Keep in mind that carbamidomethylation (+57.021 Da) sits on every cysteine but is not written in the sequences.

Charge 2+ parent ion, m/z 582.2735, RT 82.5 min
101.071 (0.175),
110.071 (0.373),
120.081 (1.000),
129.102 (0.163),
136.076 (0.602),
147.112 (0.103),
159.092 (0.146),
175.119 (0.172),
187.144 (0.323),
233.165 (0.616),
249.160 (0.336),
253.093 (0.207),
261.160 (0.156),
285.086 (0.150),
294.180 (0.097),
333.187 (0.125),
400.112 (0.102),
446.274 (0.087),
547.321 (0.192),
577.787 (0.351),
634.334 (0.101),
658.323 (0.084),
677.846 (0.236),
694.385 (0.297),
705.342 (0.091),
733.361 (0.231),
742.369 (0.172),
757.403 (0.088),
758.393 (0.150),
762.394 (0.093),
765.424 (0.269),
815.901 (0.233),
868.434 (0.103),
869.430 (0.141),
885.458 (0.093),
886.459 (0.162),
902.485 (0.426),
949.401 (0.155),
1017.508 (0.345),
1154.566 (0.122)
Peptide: TIEDYYFGR
Est. probability: 90%
Calculated mass: 1162.5295 Da
Mass error: +2.5 ppm
Share of listed intensity explained: 26%
Measured neutral mass: 1162.532 Da
Order not fixed by the main ion series: T1-I2, E3-D4, Y5-G8
Marked peaks: 175.119 [y1] | 705.342 [y5] | 949.401 [y7] | 187.144 [a2] | 120.081 [Imm-F] | 136.076 [Imm-Y]

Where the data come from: The peptides result from digestion with trypsin. Dissociation method: HCD.